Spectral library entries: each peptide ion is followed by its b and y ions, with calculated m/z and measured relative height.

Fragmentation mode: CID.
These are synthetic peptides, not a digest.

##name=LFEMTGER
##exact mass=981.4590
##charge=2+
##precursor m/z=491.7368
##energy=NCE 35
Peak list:
picco 175.119: 22 y(1)
picco 231.619: 6 y(4)²⁺
picco 261.160: 357 b(2)
picco 297.139: 1 y(5)²⁺
picco 304.162: 18 y(2)
picco 361.183: 185 y(3)
picco 390.202: 173 b(3)
picco 435.195: 69 y(7)²⁺
picco 462.231: 176 y(4)
picco 521.243: 57 b(4)
picco 593.271: 288 y(5)
picco 622.291: 57 b(5)
picco 679.312: 17 b(6)
picco 722.314: 999 y(6)
picco 808.355: 23 b(7)
picco 869.382: 50 y(7)
END

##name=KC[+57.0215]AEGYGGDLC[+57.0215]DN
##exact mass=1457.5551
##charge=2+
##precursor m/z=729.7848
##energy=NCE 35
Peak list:
picco 248.088: 90 y(2)
picco 289.133: 26 b(2)
picco 355.152: 7 b(6)²⁺
picco 360.170: 67 b(3)
picco 408.118: 310 y(3)
picco 412.174: 3 b(8)²⁺
picco 469.687: 8 b(9)²⁺
picco 489.213: 267 b(4)
picco 521.202: 130 y(4)
picco 526.229: 21 b(10)²⁺
picco 546.234: 84 b(5)
picco 606.245: 102 b(11)²⁺
picco 636.229: 59 y(5)
picco 663.758: 999 b(12)²⁺
picco 693.251: 129 y(6)
picco 709.297: 945 b(6)
picco 750.272: 602 y(7)
picco 766.319: 179 b(7)
picco 823.340: 106 b(8)
picco 913.336: 114 y(8)
picco 938.367: 290 b(9)
picco 970.357: 426 y(9)
picco 1051.451: 706 b(10)
picco 1099.400: 132 y(10)
picco 1170.437: 67 y(11)
picco 1211.482: 431 b(11)
picco 1326.509: 82 b(12)
picco 1330.467: 12 y(12)
END

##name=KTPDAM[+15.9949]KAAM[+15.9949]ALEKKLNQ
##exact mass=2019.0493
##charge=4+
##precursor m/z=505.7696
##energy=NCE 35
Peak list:
picco 147.076: 12 y(1)
picco 210.803: 5 y(5)³⁺
picco 230.150: 34 b(2)
picco 251.653: 3 y(4)²⁺
picco 253.817: 1 y(6)³⁺
picco 257.137: 5 b(5)²⁺
picco 261.119: 15 y(2)
picco 287.150: 2 b(8)³⁺
picco 291.512: 3 y(7)³⁺
picco 310.829: 1 b(9)³⁺
picco 315.191: 24 y(8)³⁺
picco 315.700: 24 y(5)²⁺
picco 327.203: 3 b(3)
picco 359.840: 15 b(10)³⁺
picco 364.202: 6 y(9)³⁺
picco 374.203: 17 y(3)
picco 380.222: 8 y(6)²⁺
picco 383.519: 10 b(11)³⁺
picco 387.881: 2 y(10)³⁺
picco 394.702: 12 b(7)²⁺
picco 411.560: 14 y(11)³⁺
picco 421.214: 27 b(12)³⁺
picco 430.221: 28 b(8)²⁺
picco 436.764: 16 y(7)²⁺
picco 442.230: 156 b(4)
picco 454.259: 17 y(12)³⁺
picco 465.739: 50 b(9)²⁺
picco 472.282: 28 y(8)²⁺
picco 503.271: 1 y(13)³⁺
picco 513.267: 11 b(5)
picco 526.950: 999 y(14)³⁺
picco 539.257: 31 b(10)²⁺
picco 545.800: 16 y(9)²⁺
picco 574.776: 72 b(11)²⁺
picco 581.318: 87 y(10)²⁺
picco 597.643: 909 y(16)³⁺
picco 616.837: 312 y(11)²⁺
picco 625.334: 239 b(17)³⁺
picco 630.393: 46 y(5)
picco 631.318: 639 b(12)²⁺
picco 631.325: 639 y(17)³⁺
picco 660.302: 24 b(6)
picco 680.884: 108 y(12)²⁺
picco 754.402: 10 y(13)²⁺
picco 759.436: 66 y(6)
picco 788.397: 5 b(7)
picco 789.921: 24 y(14)²⁺
picco 823.934: 8 b(15)²⁺
picco 847.434: 8 y(15)²⁺
picco 859.434: 1 b(8)
picco 872.520: 7 y(7)
picco 880.476: 28 b(16)²⁺
picco 895.961: 4 y(16)²⁺
picco 943.557: 2 y(8)
picco 1148.544: 1 b(11)
picco 1161.630: 1 y(10)
picco 1232.667: 2 y(11)
picco 1261.628: 1 b(12)
END